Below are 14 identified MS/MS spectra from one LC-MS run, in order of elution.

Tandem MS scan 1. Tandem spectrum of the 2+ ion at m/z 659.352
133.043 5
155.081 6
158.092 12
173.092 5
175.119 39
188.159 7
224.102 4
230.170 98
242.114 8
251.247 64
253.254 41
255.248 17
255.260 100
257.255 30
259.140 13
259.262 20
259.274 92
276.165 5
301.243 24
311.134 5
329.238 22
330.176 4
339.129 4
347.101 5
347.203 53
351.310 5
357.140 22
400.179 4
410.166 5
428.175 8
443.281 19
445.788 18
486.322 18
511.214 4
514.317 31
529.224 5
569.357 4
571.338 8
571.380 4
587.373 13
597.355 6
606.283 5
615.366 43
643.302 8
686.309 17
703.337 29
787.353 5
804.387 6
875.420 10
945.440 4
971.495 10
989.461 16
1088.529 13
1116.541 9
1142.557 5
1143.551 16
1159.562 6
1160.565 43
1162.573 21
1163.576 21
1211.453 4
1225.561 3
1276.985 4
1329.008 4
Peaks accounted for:
158.092 y1-NH3
175.119 y1
224.102 int PGS-H2O
230.170 whole tag
242.114 int PGS
259.140 y2-NH3
276.165 y2
301.243 a1
329.238 b1
330.176 y3-NH3
347.203 y3
357.140 int PGSD
428.175 int PGSDA
443.281 b2
486.322 a3
514.317 b3
529.224 int PGSDAT
587.373 a4
597.355 b4-H2O
606.283 y6
615.366 b4
686.309 y7-NH3
703.337 y7
787.353 y8-NH3
804.387 y8
875.420 y9
971.495 b8
989.461 y10
Sequence: (tmt)-VNATPGSDATR
Match confidence: 99%

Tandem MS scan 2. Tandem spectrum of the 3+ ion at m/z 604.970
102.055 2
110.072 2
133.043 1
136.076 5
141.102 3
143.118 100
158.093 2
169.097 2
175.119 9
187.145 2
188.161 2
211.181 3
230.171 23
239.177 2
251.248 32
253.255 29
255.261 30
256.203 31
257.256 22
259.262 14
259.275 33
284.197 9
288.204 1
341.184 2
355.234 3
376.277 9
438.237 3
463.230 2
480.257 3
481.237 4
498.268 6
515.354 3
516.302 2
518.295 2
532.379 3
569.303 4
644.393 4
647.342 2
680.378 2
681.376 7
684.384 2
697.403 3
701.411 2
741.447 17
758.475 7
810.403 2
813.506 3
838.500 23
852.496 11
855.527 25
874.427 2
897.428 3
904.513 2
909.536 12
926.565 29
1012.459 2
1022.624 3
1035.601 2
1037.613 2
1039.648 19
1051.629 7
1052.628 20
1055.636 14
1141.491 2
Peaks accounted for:
102.055 imm(E)
136.076 imm(Y)
158.093 y1-NH3
175.119 y1
230.171 whole tag
288.204 y2
516.302 b3
518.295 y4
647.342 y5
810.403 y6
897.428 y7
1012.459 y8
1141.491 y9
Sequence: (tmt)-ASQREDSYEETIR
Match confidence: 90%

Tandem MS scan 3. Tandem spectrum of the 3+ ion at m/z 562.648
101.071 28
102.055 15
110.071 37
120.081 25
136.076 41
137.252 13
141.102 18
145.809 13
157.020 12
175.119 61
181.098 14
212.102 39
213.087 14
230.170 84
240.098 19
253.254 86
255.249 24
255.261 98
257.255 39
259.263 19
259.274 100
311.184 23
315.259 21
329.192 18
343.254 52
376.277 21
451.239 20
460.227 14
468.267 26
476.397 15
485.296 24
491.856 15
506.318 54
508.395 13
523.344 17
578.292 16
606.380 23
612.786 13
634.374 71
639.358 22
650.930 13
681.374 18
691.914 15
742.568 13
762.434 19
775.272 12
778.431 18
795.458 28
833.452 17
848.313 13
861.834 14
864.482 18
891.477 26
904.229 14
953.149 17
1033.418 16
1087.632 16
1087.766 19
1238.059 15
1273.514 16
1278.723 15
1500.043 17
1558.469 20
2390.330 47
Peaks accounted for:
101.071 imm(Q)
102.055 imm(E)
136.076 imm(Y)
175.119 y1
230.170 whole tag
311.184 int PGR
315.259 a1
343.254 b1
468.267 y4-NH3
485.296 y4
506.318 b2
606.380 a3
634.374 b3
681.374 y6-NH3
762.434 b4
778.431 y7-NH3
795.458 y7
891.477 b5
Sequence: (tmt)-IYQQEPNVPGRR
Match confidence: 99%

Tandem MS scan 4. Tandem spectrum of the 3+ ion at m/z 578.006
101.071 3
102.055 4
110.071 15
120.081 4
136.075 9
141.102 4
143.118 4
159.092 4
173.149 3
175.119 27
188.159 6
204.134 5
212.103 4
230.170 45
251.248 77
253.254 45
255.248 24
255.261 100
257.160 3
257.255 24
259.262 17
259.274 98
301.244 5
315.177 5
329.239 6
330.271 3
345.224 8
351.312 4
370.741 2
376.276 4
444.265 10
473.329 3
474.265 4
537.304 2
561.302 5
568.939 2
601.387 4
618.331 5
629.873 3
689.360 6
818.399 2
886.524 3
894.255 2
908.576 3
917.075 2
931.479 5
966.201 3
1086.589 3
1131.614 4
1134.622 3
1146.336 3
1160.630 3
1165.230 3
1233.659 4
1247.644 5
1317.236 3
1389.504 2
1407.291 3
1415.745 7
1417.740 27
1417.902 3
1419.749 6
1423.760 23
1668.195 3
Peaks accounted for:
101.071 imm(Q)
102.055 imm(E)
175.119 y1
230.170 whole tag
257.160 y2-NH3
301.244 a1
329.239 b1
345.224 y3
444.265 b2
474.265 y4
561.302 y5
629.873 b7^2+
689.360 y6
818.399 y7
931.479 y8
Sequence: (tmt)-VDK(tmt)LEQSEAVR
Match confidence: 90%

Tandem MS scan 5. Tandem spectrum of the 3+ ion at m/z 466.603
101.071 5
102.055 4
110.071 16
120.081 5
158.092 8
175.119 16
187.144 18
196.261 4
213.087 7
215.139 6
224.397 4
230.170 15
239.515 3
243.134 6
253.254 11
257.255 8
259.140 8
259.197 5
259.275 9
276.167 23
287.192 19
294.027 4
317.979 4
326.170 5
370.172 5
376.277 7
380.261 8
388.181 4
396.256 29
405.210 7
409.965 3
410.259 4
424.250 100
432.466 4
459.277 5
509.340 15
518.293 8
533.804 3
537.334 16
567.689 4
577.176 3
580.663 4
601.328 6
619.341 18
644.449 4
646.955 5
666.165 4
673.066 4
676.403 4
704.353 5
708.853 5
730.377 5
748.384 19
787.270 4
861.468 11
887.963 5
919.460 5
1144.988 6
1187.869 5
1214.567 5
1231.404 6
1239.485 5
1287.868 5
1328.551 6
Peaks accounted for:
102.055 imm(E)
110.071 imm(H)
158.092 y1-NH3
175.119 y1
187.144 int TL-CO
215.139 int TL
230.170 whole tag
243.134 int LE
259.140 y2-NH3
259.197 a1
276.167 y2
287.192 b1
388.181 y3-NH3
396.256 a2
405.210 y3
424.250 b2
509.340 a3
518.293 y4
537.334 b3
601.328 y5-H2O
619.341 y5
730.377 y6-H2O
748.384 y6
861.468 y7
Sequence: (tmt)-GHLLETLETR
Match confidence: 99%

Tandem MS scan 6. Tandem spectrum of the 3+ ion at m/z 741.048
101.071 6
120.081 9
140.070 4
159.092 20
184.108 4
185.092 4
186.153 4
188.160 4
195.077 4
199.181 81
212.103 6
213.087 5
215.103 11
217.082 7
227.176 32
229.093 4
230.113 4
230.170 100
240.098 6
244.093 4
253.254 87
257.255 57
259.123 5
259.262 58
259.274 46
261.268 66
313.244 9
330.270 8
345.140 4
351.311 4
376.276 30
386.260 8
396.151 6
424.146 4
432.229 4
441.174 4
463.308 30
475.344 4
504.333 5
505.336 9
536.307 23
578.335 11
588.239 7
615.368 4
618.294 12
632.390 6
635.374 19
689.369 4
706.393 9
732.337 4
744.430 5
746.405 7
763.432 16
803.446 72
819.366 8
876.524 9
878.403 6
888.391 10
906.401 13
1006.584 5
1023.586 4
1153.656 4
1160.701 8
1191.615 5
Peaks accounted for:
101.071 imm(Q)
159.092 imm(W)
230.170 whole tag
376.276 y1
432.229 b2
504.333 y2
615.368 y3-NH3
618.294 b4
632.390 y3
732.337 b5
819.366 b6
878.403 a7
888.391 b7-H2O
906.401 b7
Sequence: (tmt)-SDADNSSWLQQQQQK(tmt)
Match confidence: 90%

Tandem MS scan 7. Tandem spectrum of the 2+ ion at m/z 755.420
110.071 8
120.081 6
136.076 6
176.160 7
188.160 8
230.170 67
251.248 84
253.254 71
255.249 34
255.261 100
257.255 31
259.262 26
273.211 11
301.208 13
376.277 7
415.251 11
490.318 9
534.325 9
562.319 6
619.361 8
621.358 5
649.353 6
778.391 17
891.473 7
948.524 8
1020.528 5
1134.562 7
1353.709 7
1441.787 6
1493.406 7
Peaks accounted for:
120.081 imm(F)
230.170 whole tag
273.211 a1
301.208 b1
376.277 y1
415.251 b2
490.318 y2
534.325 a3
562.319 b3
619.361 y3
621.358 a4
649.353 b4
778.391 b5
891.473 b6
948.524 y6
1020.528 b7
1134.562 b8
Sequence: (tmt)-ANFSEIENK(tmt)
Match confidence: 99%

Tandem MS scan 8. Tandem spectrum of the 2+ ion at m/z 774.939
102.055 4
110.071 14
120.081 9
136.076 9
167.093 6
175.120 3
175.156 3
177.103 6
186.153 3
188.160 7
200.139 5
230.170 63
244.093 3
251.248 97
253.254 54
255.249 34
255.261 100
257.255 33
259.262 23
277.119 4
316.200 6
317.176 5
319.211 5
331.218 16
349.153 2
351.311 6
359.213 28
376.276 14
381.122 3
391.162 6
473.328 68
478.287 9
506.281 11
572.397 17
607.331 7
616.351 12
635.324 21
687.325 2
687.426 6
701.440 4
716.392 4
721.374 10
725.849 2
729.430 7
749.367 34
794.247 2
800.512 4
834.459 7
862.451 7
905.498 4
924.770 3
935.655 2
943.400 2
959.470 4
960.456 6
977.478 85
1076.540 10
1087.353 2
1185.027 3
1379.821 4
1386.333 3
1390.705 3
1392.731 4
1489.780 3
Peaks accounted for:
102.055 imm(E)
120.081 imm(F)
230.170 whole tag
331.218 a1
359.213 b1
376.276 y1
391.162 int FEN
473.328 y2
478.287 a2
506.281 b2
572.397 y3
607.331 a3
635.324 b3
687.426 y4
721.374 a4
749.367 b4
800.512 y5
834.459 a5
862.451 b5
959.470 b6-H2O
960.456 b6-NH3
977.478 b6
1076.540 b7
Sequence: (tmt)-EFENIDVPK(tmt)
Match confidence: 99%

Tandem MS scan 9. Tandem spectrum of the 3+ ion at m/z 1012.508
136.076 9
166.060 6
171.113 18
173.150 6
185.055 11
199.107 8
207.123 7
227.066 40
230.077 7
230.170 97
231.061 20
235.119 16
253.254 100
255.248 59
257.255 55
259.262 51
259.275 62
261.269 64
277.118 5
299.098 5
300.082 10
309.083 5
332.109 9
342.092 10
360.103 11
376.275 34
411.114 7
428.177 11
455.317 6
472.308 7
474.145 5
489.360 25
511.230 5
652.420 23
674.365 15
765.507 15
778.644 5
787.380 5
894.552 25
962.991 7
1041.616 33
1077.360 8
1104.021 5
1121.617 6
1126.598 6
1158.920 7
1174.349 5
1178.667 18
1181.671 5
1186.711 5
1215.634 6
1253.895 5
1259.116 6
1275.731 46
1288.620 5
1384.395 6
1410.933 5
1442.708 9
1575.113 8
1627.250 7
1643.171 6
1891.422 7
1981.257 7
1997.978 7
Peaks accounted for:
136.076 imm(Y)
227.066 b2-H2O
230.170 whole tag
332.109 a3
342.092 b3-H2O
360.103 b3
376.275 y1
428.177 int DNPT
474.145 b4
489.360 y2
511.230 int PHFE
652.420 y3
674.365 int SDNK(tmt)
765.507 y4
787.380 int PHFELY
894.552 y5
1041.616 y6
1178.667 y7
1275.731 y8
Sequence: (ac)-SDDNPTNDSVSDNK(tmt)PHFELYIK(tmt)
Match confidence: 90%

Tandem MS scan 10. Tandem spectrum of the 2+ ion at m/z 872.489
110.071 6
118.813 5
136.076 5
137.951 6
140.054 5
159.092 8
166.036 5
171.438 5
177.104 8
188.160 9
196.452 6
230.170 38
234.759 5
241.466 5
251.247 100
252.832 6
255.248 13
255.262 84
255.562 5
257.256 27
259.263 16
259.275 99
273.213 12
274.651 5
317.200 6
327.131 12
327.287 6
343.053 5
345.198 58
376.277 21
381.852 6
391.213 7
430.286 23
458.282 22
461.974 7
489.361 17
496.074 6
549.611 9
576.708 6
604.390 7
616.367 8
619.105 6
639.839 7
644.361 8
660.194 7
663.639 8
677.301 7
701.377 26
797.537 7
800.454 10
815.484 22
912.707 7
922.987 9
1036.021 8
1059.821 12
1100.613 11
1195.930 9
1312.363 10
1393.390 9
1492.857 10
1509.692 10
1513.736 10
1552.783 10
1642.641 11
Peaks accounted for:
159.092 imm(W)
230.170 whole tag
317.200 a1
327.131 int PND
345.198 b1
376.277 y1
430.286 a2
458.282 b2
489.361 y2
604.390 y3
616.367 a3
644.361 b3
701.377 b4
800.454 b5
815.484 y5
1100.613 y8
Sequence: (tmt)-DIWGVEPNDIK(tmt)
Match confidence: 99%

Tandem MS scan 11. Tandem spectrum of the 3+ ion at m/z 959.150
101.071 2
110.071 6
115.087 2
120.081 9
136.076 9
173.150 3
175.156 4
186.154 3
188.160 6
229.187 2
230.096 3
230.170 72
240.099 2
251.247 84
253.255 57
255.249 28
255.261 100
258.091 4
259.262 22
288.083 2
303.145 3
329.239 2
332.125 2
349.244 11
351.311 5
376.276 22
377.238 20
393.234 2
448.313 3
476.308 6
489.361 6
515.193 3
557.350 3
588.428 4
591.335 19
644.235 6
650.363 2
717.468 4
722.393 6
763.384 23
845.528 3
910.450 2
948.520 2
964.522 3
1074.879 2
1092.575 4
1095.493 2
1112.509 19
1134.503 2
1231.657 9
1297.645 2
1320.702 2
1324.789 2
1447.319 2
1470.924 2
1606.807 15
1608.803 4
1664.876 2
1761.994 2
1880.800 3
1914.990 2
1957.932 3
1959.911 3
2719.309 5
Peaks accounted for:
101.071 imm(Q)
120.081 imm(F)
136.076 imm(Y)
230.170 whole tag
288.083 int DGD
349.244 a1
376.276 y1
377.238 b1
448.313 a2
476.308 b2
489.361 y2
515.193 int PC(cam)EQ
588.428 y3
591.335 b3
644.235 int PC(cam)EQE
717.468 y4
763.384 b5
845.528 y5
910.450 b6
1112.509 b8
1231.657 y8
1664.876 y12
Sequence: (tmt)-FVDGDFSDVGGYRPC(cam)EQEVIK(tmt)
Match confidence: 99%

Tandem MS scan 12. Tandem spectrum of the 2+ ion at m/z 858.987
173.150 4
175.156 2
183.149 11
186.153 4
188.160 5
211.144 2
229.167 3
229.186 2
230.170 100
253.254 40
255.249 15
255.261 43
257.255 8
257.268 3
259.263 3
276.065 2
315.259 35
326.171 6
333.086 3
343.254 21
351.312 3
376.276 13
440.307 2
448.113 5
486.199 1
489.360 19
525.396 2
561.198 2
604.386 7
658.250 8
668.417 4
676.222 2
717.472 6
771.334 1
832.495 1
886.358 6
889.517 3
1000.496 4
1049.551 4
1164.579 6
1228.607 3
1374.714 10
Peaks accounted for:
230.170 whole tag
315.259 a1
326.171 int PID
333.086 int DC(cam)G
343.254 b1
376.276 y1
440.307 b2
448.113 int DC(cam)GD
486.199 int PIDC(cam)
489.360 y2
525.396 a3
604.386 y3
658.250 int PIDC(cam)GD
668.417 b4
717.472 y4
832.495 y5
889.517 y6
1000.496 b7
1049.551 y7
1164.579 y8
1228.607 b9
1374.714 y10
Sequence: (tmt)-IPIDC(cam)GDIDIK(tmt)
Match confidence: 99%

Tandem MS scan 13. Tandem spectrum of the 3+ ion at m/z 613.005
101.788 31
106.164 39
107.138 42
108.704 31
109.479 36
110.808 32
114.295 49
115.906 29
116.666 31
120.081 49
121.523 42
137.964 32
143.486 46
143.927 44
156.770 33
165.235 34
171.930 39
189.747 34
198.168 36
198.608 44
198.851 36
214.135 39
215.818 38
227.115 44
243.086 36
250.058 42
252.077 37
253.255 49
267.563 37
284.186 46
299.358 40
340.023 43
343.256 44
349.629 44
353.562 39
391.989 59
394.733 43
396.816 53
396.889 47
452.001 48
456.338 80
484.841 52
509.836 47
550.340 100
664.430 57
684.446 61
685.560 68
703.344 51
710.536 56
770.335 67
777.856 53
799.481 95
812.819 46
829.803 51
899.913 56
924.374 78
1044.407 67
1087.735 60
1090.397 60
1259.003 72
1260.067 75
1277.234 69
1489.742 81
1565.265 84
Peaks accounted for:
120.081 imm(F)
343.256 b1
456.338 b2
550.340 y3
684.446 b4
799.481 b5
Sequence: (tmt)-LLLDDFDPESSK(tmt)
Match confidence: 90%

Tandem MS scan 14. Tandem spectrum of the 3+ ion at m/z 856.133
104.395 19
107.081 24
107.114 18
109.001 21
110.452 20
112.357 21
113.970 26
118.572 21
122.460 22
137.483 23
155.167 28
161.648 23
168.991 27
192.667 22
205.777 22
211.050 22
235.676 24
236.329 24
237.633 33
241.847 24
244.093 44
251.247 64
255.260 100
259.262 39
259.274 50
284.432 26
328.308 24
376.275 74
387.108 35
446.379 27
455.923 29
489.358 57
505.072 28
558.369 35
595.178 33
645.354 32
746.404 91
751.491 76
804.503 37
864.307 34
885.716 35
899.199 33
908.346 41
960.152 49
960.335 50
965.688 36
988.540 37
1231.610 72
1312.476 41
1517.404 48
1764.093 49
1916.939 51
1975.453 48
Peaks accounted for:
376.275 y1
489.358 y2
645.354 b3
746.404 b4
751.491 y4
1231.610 b8
Sequence: (tmt)-QTWTLEQDLNEEVVYIK(tmt)
Match confidence: 90%

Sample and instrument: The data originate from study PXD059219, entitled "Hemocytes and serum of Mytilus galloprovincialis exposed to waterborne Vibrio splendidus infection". organism=Mytilus galloprovincialis. Sample details: run type: fraction series; material: hemocytes; tmt mix: 5 control and 5 Vibrio splendidus infected pools; fraction: high pH fraction 4. The peptides result from digestion with trypsin. Measured on LTQ Orbitrap Elite.